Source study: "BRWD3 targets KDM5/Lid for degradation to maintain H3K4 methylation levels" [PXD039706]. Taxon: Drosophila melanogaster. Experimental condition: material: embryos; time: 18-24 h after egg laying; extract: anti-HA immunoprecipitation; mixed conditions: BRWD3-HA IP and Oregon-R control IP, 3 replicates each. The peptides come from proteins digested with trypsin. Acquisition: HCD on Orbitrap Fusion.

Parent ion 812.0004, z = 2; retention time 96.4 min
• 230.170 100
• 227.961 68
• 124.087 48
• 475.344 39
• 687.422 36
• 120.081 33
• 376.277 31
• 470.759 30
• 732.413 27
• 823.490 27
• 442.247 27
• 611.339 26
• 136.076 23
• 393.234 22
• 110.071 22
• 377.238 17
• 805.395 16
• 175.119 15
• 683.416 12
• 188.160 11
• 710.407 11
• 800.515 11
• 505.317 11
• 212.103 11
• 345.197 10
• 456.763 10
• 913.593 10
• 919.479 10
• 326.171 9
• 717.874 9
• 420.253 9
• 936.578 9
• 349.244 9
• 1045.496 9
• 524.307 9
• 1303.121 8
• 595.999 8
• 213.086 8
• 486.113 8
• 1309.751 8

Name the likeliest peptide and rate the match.
#1 [TMT6plex]-FFSVLLPDVK[TMT6plex]: high

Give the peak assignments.
376.28 y1+; 475.34 y2+; 687.42 y4+; 800.52 y5+; 913.59 y6+; 377.24 b1+; 524.31 b2+; 611.34 b3+; 710.41 b4+; 823.49 b5+; 936.58 b6+; 349.24 a1+; 326.17 internal-LPD; 120.08 imm. F; 230.17 whole tag

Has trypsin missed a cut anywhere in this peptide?
No missed cleavages.

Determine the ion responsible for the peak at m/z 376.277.
At m/z 376.277: y1+, corresponding to the last residue (K), charge 1+.